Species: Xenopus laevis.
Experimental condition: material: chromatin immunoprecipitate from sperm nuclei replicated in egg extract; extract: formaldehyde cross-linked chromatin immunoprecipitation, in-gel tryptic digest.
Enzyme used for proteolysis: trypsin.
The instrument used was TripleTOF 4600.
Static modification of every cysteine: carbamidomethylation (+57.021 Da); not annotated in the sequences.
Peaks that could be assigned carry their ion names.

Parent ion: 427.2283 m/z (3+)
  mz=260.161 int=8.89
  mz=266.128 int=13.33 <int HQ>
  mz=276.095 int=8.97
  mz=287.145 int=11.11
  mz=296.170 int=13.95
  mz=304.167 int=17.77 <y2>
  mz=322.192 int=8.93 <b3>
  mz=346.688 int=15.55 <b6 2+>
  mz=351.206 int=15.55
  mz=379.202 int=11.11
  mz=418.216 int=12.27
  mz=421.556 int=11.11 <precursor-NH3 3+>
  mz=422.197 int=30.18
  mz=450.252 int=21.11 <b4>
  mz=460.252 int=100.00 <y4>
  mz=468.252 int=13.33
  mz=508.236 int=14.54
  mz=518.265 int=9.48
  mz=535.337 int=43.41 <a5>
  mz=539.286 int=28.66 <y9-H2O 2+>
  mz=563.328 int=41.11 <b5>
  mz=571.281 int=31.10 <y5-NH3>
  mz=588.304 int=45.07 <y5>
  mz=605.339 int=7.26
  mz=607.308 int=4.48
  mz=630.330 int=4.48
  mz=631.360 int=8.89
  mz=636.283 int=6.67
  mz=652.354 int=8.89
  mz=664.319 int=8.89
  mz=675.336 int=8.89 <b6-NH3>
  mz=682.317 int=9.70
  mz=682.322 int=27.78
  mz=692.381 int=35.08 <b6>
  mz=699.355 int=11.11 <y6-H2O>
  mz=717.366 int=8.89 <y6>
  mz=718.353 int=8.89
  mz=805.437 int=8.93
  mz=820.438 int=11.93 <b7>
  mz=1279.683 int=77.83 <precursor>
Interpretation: ALHQIEQGVER
Est. probability: 99%
Close rivals: none
Theoretical neutral mass: 1278.6680 Da
Mass error: -3.9 ppm
Bond coverage: 6 of 10
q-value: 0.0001
Precursor neutral mass: 1278.663 Da